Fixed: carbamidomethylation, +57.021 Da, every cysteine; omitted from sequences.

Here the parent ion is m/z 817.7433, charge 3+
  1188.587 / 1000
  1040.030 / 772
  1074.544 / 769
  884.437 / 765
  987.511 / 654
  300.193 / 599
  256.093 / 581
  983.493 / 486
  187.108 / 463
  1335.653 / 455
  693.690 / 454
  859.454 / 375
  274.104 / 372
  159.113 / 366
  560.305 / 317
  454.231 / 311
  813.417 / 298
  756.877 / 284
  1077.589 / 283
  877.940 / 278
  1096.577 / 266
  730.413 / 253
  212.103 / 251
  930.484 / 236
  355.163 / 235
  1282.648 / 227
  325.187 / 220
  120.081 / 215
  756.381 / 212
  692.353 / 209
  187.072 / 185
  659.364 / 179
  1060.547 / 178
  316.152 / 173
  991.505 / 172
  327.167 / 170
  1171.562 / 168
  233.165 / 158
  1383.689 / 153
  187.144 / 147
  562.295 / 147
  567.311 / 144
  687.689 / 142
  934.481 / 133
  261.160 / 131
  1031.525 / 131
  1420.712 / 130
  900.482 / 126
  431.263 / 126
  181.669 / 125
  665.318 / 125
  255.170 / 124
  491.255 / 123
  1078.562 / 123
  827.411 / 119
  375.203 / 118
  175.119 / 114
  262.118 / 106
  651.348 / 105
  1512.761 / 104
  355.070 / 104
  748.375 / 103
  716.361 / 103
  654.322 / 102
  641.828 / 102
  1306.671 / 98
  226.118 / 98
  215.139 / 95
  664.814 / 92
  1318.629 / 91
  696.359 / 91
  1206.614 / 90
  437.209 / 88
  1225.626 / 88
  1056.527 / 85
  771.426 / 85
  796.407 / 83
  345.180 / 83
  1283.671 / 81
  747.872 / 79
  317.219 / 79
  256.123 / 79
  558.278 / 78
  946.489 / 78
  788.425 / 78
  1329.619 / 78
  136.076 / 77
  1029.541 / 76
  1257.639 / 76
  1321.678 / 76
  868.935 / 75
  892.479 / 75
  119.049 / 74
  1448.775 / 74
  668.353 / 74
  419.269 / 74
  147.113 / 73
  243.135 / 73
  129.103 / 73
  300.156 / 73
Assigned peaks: 175.119 -> y(1) +R; 491.255 -> y(5); 562.295 -> y(6) +A; 756.381 -> y(8) +GH; 827.411 -> y(9) +A; 884.437 -> y(10) +G; 983.493 -> y(11) +V; 1096.577 -> y(12) +I; 1225.626 -> y(13) +E; 1282.648 -> y(14) +G; 641.828 -> y(14)++; 1383.689 -> y(15) +T; 692.353 -> y(15)++; 1512.761 -> y(16) +E; 756.877 -> y(16)++; 813.417 -> y(17)++ +I; 877.940 -> y(18)++ +E; 934.481 -> y(19)++ +L; 991.505 -> y(20)++ +N; 1040.030 -> y(21)++ +P; 187.072 -> b(2) +AD; 274.104 -> b(3) +S; 1078.562 -> y(12)-H2O; 747.872 -> y(16)-H2O++; 868.935 -> y(18)-H2O++; 1031.525 -> y(21)-NH3++; 256.093 -> b(3)-H2O; 355.163 -> b(4)-H2O; 300.156 -> internal GEI; 325.187 -> internal PNL; 454.231 -> internal PNLE; 567.311 -> internal PNLEI; 696.359 -> internal PNLEIE; 748.375 -> y(16)-H2O++ isotope
Ranked matches:
1. ADSVPNLEIETGEIVGAGHASATGR (0.99)
Chemical formula: C102H167N31O39; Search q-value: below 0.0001; Protein's organism: Mycobacterium tuberculosis; Precursor neutral mass: 2450.208 Da; Residues whose order the peaks leave open: A1-D2, G18-H19, S21-G24

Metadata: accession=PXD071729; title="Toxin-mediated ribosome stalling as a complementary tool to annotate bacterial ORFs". Organism(s): Mycobacterium tuberculosis H37Rv. Digestion protease: trypsin. Instrument | Orbitrap Eclipse.